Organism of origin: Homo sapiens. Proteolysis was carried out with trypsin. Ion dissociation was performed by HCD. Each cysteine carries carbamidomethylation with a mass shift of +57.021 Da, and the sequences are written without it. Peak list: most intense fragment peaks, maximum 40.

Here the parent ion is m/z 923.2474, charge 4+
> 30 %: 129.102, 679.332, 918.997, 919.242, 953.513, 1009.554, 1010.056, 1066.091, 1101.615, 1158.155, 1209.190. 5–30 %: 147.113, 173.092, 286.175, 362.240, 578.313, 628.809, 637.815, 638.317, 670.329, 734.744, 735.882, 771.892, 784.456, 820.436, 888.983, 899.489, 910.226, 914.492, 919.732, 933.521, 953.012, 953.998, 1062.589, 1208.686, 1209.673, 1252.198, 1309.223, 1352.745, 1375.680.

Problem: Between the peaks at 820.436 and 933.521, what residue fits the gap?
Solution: The peaks are 113.085 apart, matching leucine or isoleucine (L/I) with residue mass 113.084.

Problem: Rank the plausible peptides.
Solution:
* TAIKEQLDSSNSTIAILQTEKDKLELEITDSKK 0.99

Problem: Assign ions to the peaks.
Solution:
- 129.10: y1-H2O
- 147.11: y1
- 173.09: b2
- 286.18: b3
- 362.24: y3
- 578.31: y5
- 628.81: b12-H2O(2+)
- 637.82: b12(2+)
- 638.32: b12(2+) iso1
- 679.33: b13-H2O(2+)
- 734.74: y19(3+)
- 735.88: b14-H2O(2+)
- 771.89: b15-NH3(2+)
- 784.46: b7
- 820.44: y7
- 888.98: y15(2+)
- 899.49: b8
- 919.00: prec-NH3(4+)
- 919.24: prec-NH3(4+) iso1
- 933.52: y8
- 953.01: y16(2+)
- 953.51: y16(2+) iso1
- 1009.55: y17(2+)
- 1010.06: y17(2+) iso1
- 1066.09: y18(2+)
- 1101.62: y19(2+)
- 1158.16: y20(2+)
- 1208.69: y21(2+)
- 1209.19: y21(2+) iso1
- 1252.20: y22(2+)
- 1309.22: y23(2+)
- 1352.75: y24(2+)
- 1375.68: b13